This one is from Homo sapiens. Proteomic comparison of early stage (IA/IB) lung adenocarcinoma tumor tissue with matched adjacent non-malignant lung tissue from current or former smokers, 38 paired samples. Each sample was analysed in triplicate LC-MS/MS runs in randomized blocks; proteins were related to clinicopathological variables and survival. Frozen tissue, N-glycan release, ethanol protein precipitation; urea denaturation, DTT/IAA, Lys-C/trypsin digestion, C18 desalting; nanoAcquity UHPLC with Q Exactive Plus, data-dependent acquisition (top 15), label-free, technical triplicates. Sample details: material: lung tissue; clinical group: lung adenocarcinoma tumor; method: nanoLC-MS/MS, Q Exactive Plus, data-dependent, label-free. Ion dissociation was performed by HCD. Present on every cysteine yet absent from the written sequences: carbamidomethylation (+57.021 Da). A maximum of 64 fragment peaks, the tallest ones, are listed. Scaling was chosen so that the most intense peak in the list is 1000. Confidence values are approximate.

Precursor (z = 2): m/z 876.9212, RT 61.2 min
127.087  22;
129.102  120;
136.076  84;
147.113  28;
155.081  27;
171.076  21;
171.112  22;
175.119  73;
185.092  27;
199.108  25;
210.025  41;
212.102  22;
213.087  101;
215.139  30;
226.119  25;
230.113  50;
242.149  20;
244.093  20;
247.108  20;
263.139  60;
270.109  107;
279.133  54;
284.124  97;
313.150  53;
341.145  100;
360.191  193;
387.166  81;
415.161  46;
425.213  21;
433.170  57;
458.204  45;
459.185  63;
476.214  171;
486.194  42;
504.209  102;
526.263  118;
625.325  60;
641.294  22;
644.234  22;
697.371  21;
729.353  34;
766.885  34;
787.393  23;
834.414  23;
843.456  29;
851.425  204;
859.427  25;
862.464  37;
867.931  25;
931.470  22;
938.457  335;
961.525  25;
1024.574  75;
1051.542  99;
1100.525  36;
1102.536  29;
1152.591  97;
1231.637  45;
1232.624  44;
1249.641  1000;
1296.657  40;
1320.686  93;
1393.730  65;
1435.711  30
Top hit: YGPDAPTISPLN[+0.9840]TSYR (confident, 99%)
Chemical formula: C78H117N19O27
Monoisotopic mass: 1751.8366 Da
Precursor mass error: -5.0 ppm
Bonds covered: 12 of 15
Ions assigned:
127.087  22 (internal GP-CO);
129.102  120 (unknown);
136.076  84 (imm Y);
147.113  28 (unknown);
155.081  27 (internal GP);
171.076  21 (unknown);
171.112  22 (internal PT-CO);
175.119  73 (y1);
185.092  27 (internal SP);
199.108  25 (internal PT);
210.025  41 (unknown);
212.102  22 (unknown);
213.087  101 (internal PD);
215.139  30 (internal TI);
226.119  25 (unknown);
230.113  50 (unknown);
242.149  20 (unknown);
244.093  20 (unknown);
247.108  20 (unknown);
263.139  60 (unknown);
270.109  107 (internal GPD);
279.133  54 (unknown);
284.124  97 (internal PDA);
313.150  53 (unknown);
341.145  100 (internal GPDA);
360.191  193 (unknown);
387.166  81 (unknown);
415.161  46 (b4-H2O);
425.213  21 (y3);
433.170  57 (b4);
458.204  45 (unknown);
459.185  63 (unknown);
476.214  171 (a5);
486.194  42 (b5-H2O);
504.209  102 (b5);
526.263  118 (y4);
625.325  60 (y11 2+);
641.294  22 (y5);
644.234  22 (unknown);
697.371  21 (unknown);
729.353  34 (unknown);
766.885  34 (y14 2+);
787.393  23 (unknown);
834.414  23 (unknown);
843.456  29 (unknown);
851.425  204 (y7);
859.427  25 (unknown);
862.464  37 (unknown);
867.931  25 (unknown);
931.470  22 (unknown);
938.457  335 (y8);
961.525  25 (unknown);
1024.574  75 (unknown);
1051.542  99 (y9);
1100.525  36 (unknown);
1102.536  29 (unknown);
1152.591  97 (y10);
1231.637  45 (y11-H2O);
1232.624  44 (y11-NH3);
1249.641  1000 (y11);
1296.657  40 (unknown);
1320.686  93 (y12);
1393.730  65 (unknown);
1435.711  30 (y13)